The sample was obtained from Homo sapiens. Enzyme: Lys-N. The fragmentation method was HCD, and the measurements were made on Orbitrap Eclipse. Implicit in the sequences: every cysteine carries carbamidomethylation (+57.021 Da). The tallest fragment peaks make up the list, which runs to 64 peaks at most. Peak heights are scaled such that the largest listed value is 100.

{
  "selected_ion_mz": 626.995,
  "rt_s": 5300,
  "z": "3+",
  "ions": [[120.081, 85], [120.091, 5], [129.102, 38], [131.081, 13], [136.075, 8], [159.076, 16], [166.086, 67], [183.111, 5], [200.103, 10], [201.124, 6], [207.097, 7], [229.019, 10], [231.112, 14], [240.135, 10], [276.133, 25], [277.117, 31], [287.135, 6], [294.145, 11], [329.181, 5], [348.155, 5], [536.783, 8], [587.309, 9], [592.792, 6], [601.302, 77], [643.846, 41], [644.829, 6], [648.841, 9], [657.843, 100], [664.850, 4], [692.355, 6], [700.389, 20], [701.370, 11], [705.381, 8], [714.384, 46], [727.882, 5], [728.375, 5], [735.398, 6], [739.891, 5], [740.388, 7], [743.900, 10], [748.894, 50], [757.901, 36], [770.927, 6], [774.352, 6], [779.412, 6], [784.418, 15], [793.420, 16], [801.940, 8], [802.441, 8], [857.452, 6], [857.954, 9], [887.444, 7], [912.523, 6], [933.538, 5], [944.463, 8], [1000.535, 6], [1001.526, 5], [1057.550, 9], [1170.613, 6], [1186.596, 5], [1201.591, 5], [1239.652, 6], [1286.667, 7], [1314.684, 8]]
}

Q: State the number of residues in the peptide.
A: Number of residues: 16.

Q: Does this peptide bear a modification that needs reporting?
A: No, there is none to report.

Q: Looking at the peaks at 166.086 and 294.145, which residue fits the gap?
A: Here the gap is 128.059, a match for glutamine (Q) with its residue mass of 128.059.

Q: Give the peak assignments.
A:
166.086  y1 +F
294.145  y2 +Q
329.181  b3 +KEA
912.523  b8
536.783  b9 2+ +C
1201.591  b10 +E
601.302  b10 2+
1314.684  b11 +L
657.843  b11 2+
714.384  b12 2+ +L
757.901  b13 2+ +S
793.420  b14 2+ +A
857.452  b15 2+ +Q
276.133  y2-H2O
277.117  y2-NH3
348.155  y3-NH3
240.135  b2-H2O
592.792  b10-NH3 2+
648.841  b11-H2O 2+
705.381  b12-H2O 2+
748.894  b13-H2O 2+
784.418  b14-H2O 2+
131.081  internal SA-CO
159.076  internal SA
183.111  internal LS-H2O
200.103  internal AQ
201.124  internal LS
287.135  internal SAQ
120.081  immonium F
857.954  b15 2+ iso1

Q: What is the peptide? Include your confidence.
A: KEAVSQRLCELLSAQF (very strong)